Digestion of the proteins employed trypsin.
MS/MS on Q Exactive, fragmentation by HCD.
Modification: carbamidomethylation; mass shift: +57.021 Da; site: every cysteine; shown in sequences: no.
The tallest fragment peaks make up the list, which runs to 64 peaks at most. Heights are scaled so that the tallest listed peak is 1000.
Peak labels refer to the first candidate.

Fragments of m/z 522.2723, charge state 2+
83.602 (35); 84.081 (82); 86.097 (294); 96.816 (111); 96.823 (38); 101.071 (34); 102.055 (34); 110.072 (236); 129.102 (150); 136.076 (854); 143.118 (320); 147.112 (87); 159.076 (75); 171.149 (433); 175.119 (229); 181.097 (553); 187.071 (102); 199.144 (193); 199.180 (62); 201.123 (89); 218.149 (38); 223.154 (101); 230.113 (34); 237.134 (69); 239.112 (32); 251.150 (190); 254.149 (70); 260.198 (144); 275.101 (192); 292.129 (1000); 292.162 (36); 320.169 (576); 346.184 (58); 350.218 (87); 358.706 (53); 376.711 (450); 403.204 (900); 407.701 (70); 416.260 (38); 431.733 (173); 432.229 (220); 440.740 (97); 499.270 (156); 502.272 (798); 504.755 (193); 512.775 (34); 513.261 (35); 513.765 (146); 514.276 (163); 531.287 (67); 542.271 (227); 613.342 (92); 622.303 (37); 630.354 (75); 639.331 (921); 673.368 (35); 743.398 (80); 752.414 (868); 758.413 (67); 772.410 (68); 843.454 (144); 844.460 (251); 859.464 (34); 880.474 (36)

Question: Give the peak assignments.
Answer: y1 +R at 175.119; y3 +GN at 346.184; y4 +G at 403.204; y5 +V at 502.272; y6 +H at 639.331; y6^2 at 320.169; y7 +L at 752.414; y7^2 at 376.711; y8 +Q at 880.474; y8^2 at 440.740; b2 +YQ at 292.129; b4 +LH at 542.271; y6-NH3 at 622.303; y8-NH3^2 at 432.229; b2-NH3 at 275.101; a4 at 514.276; precursor-H2O^2 at 513.261; internal LH-CO at 223.154; internal HV at 237.134; internal LH at 251.150; internal LHV at 350.218; immonium L/I at 86.097; immonium Q at 101.071; immonium H at 110.072; immonium Y at 136.076

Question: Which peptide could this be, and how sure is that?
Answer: {"YQLHVGGNR": "99%"}

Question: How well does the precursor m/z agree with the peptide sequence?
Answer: m/z (calc) = 522.2727; error = -0.7 ppm.

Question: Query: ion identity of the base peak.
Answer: m/z 292.129 is identified as b2, representing the first 2 residues (YQ), charge 1+.

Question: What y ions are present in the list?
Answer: y1, y3, y4, y5, y6, y7 and y8.